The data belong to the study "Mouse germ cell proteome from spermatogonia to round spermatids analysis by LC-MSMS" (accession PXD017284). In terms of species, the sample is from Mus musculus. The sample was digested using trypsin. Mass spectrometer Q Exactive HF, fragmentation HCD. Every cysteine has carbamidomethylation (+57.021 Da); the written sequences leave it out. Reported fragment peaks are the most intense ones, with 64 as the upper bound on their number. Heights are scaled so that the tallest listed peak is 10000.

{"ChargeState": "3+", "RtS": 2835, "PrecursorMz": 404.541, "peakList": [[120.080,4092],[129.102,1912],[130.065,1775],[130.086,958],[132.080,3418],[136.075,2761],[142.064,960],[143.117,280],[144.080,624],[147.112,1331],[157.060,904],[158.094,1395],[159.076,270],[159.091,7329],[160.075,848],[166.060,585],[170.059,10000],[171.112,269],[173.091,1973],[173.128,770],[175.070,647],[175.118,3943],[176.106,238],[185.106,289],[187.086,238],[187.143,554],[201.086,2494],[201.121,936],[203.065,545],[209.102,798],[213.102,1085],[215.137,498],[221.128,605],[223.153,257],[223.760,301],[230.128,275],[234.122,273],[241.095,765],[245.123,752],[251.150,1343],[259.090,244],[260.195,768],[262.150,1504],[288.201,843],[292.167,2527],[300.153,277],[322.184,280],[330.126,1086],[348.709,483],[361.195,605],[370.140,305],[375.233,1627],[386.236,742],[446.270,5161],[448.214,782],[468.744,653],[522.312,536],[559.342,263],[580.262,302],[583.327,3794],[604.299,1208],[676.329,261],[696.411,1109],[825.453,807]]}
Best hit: WAEELHALSR
Chance of being right: 0.99
Next best: none
Formula: C54H82N16O16
Cleavages seen: 7 of 9
Organism: Mus musculus
Annotated peaks: {"y1": 175.118, "y2": 262.150, "y3": 375.233, "y4": 446.270, "y5": 583.327, "y5++": 292.167, "y6": 696.411, "y6++": 348.709, "y7": 825.453, "y1-NH3": 158.094, "y2-NH3": 245.123, "y8-H2O++": 468.744, "a2": 230.128, "internal-LHA": 322.184, "internal-AEE": 330.126, "imm. W": 159.091}